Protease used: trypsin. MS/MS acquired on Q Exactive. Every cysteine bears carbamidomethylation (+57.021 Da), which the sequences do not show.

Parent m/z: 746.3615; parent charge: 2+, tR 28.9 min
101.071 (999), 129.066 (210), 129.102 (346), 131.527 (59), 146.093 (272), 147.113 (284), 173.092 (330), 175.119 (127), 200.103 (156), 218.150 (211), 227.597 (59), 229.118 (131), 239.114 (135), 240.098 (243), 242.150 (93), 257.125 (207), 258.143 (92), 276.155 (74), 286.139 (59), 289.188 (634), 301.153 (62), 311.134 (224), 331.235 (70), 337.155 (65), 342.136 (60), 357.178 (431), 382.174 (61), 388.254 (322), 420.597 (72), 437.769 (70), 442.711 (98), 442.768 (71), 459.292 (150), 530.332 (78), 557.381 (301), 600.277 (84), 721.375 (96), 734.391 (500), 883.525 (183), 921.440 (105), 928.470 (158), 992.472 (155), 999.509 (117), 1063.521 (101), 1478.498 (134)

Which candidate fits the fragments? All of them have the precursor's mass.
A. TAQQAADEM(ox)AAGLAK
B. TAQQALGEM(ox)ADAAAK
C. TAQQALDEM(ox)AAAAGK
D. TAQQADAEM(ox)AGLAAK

The answer is A, TAQQAADEM(ox)AAGLAK.

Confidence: high
Identified fragments: 101.071 immonium Q; 129.102 y1-H2O; 147.113 y1; 173.092 b2; 200.103 int(AAG); 218.150 y2; 242.150 int(AGL); 301.153 b3; 331.235 y3; 388.254 y4; 459.292 y5; 530.332 y6; 921.440 y9; 928.470 y10-CH4SO; 992.472 y10; 999.509 y11-CH4SO; 1063.521 y11